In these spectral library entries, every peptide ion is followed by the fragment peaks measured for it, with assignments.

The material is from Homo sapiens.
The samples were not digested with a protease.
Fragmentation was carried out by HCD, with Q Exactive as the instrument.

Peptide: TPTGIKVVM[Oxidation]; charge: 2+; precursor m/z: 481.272
102.055 145 y(1)-CH4SO
110.071 889
112.087 91
120.081 268
129.102 897
132.102 228
133.086 183
136.075 261
156.077 136
166.053 770 y(1)
171.113 767 a(2)
181.097 100 b(2)-H2O
199.108 602 b(2)
201.124 113 y(2)-CH4SO
217.082 86
253.166 100
265.122 223 y(2)
341.219 92
398.276 109 int GIKV
398.751 152 b(8)^2+
430.749 999 y(8)^2+
431.280 90
436.759 168
444.772 100
445.272 520
447.154 115
471.776 131
472.266 88 p-H2O^2+
492.285 204 y(4)
499.323 228
598.395 200 y(6)-CH4SO
605.371 98 y(5)
662.390 569 y(6)
691.426 129
695.443 89
697.424 97 b(7)
763.437 668 y(7)
773.421 117
796.494 99 b(8)
823.503 374
P(correct): 0.99